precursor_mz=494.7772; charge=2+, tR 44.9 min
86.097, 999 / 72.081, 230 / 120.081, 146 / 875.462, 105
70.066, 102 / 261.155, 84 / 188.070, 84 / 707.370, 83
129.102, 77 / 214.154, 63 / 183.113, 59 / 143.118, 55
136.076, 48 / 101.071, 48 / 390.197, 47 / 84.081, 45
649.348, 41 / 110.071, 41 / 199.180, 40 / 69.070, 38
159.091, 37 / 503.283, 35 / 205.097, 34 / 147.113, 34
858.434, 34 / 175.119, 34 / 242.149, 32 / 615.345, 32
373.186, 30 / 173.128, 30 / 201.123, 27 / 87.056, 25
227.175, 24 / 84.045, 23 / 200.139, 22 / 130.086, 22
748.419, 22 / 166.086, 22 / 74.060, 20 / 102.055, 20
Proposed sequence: ISAVEVWGK
Match confidence: 0.50
Other contenders: LFPQLE[+57.0215]GK (confidence 0.10)
Marked peaks for the leading candidate: y1 at 147.113, y8 at 875.462, b2 at 201.123, y1-H2O at 129.102, y1-NH3 at 130.086, y3-NH3 at 373.186, y8-NH3 at 858.434, b2-H2O at 183.113, a2 at 173.128, Imm-V at 72.081, Imm-E-H2O at 84.045, Imm-K-NH3 at 84.081, Imm-L/I at 86.097, Imm-E at 102.055, Imm-W at 159.091

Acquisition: Recorded for this sample: material: lung. The proteins had been digested by trypsin. The experiment used HCD for fragmentation.